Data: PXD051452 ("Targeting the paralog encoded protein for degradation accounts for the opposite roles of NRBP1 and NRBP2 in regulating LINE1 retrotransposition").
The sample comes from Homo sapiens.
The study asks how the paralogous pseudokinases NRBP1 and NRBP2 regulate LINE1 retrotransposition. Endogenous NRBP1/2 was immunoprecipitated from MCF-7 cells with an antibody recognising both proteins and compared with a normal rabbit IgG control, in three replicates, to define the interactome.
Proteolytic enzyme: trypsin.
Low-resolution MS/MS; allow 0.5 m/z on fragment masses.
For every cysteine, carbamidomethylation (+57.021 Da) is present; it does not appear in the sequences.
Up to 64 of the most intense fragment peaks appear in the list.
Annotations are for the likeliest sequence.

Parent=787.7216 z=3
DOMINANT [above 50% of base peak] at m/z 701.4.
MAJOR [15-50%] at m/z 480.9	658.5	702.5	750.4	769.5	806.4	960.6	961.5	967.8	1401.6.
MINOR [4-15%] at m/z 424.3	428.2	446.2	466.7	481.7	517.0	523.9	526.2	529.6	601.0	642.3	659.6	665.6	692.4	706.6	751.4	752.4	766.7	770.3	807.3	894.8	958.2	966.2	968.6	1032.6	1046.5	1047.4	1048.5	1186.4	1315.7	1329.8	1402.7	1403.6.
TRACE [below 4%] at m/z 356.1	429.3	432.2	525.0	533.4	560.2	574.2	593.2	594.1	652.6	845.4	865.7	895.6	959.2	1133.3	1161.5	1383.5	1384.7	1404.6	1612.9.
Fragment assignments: y4 = 446.2; y5 +Q = 574.2; y9 = 1046.5; y9 2+ = 523.9; y12 +PEE = 1401.6; y12 2+ = 701.4; y14 2+ +PL = 806.4; y17 2+ +PPQ = 967.8; b4 = 428.2; b7 +PPQ = 750.4; b8 2+ +P = 424.3; b9 +L = 960.6; b9 2+ = 480.9; b12 +PEE = 1315.7; b12 2+ = 658.5; y12-H2O 2+ = 692.4; b4 M+1 = 429.3; b7 M+1 = 751.4; b9 M+1 = 961.5; y9 M+1 = 1047.4; y12 M+1 = 1402.7
Rank 1: RVGDPPQPLPEEPM[+15.9949]EVQGAE[+14.0157]R (0.55); or RVGDPPQPLPEEPM[+15.9949]E[+14.0157]VQGAER (0.15); or RVGDPPQPLPE[+14.0157]EPM[+15.9949]EVQGAER (0.10); or anything else (0.20)
Localization is not certain.
Precursor neutral mass: 2360.143 Da